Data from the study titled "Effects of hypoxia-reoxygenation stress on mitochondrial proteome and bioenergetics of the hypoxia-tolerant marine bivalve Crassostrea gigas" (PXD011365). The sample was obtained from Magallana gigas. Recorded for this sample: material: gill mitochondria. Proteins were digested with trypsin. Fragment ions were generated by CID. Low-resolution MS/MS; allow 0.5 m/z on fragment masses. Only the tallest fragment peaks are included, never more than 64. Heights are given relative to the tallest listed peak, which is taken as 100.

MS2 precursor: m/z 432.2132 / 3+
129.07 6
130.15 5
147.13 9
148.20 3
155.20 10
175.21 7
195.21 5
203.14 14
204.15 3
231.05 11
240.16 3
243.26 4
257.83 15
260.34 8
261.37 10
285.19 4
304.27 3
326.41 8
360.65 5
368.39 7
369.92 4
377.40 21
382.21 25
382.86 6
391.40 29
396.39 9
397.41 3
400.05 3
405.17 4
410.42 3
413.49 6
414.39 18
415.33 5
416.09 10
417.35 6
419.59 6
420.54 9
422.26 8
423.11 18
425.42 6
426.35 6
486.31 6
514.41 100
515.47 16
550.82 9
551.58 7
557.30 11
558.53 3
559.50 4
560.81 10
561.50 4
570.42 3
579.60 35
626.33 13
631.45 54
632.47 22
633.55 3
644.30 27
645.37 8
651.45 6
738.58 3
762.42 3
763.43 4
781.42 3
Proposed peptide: HGGYAASHPLER [99%]
Monoisotopic mass: 1293.6214 Da | Mass error: -2.8 ppm | Explained intensity: 52% | Protein match: Acyl-CoA dehydrogenase family member 9, mitochondrial (A0A8W8LL99) | Location: 652-663 | Measured neutral mass: 1293.618 Da | Order not fixed by the main ion series: G3-A5
Peak annotations:
129.07 6 ?
130.15 5 ?
147.13 9 ?
148.20 3 ?
155.20 10 ?
175.21 7 y1
195.21 5 b2
203.14 14 ?
204.15 3 ?
231.05 11 ?
240.16 3 ?
243.26 4 ?
257.83 15 y4^2
260.34 8 ?
261.37 10 b8^3
285.19 4 ?
304.27 3 y2
326.41 8 ?
360.65 5 ?
368.39 7 ?
369.92 4 y6^2
377.40 21 ?
382.21 25 b8-H2O^2
382.86 6 ?
391.40 29 b8^2
396.39 9 y7-H2O^2
397.41 3 ?
400.05 3 ?
405.17 4 ?
410.42 3 ?
413.49 6 ?
414.39 18 ?
415.33 5 ?
416.09 10 ?
417.35 6 y3
419.59 6 ?
420.54 9 ?
422.26 8 ?
423.11 18 ?
425.42 6 ?
426.35 6 ?
486.31 6 b5
514.41 100 y4
515.47 16 y4 isotope
550.82 9 y10^2
551.58 7 ?
557.30 11 b6
558.53 3 ?
559.50 4 ?
560.81 10 b11^2
561.50 4 ?
570.42 3 ?
579.60 35 y11^2
626.33 13 b7-H2O
631.45 54 ?
632.47 22 ?
633.55 3 ?
644.30 27 b7
645.37 8 b7 isotope
651.45 6 y5
738.58 3 y6
762.42 3 ?
763.43 4 ?
781.42 3 b8